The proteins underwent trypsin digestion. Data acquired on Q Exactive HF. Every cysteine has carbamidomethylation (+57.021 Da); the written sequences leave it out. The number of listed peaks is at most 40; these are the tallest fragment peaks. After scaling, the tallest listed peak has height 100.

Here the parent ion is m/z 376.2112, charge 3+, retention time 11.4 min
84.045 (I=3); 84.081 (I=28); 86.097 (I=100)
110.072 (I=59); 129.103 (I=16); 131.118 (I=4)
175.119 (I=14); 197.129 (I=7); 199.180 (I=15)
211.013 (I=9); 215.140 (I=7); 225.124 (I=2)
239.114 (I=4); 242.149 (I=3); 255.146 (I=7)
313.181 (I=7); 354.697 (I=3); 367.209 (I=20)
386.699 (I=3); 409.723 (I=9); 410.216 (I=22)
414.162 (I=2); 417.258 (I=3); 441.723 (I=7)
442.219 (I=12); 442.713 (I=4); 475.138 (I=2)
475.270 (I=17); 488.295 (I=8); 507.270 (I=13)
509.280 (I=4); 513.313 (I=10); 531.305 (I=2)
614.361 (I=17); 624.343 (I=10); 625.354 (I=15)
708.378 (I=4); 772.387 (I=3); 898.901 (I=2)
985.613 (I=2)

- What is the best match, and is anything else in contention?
  ILQM[Oxidation]HANKR 99%

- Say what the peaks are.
  175.119 y1 | 417.258 y3 | 488.295 y4 | 625.354 y5 | 313.181 y5++ | 772.387 y6 | 386.699 y6++ | 507.270 y8++ | 354.697 y6-CH4SO++ | 442.219 y7-NH3++ | 475.270 y8-CH4SO++ | 199.180 a2 | 242.149 int. LQ | 84.045 imm Q-NH3 | 84.081 imm K-NH3 | 86.097 imm L/I | 110.072 imm H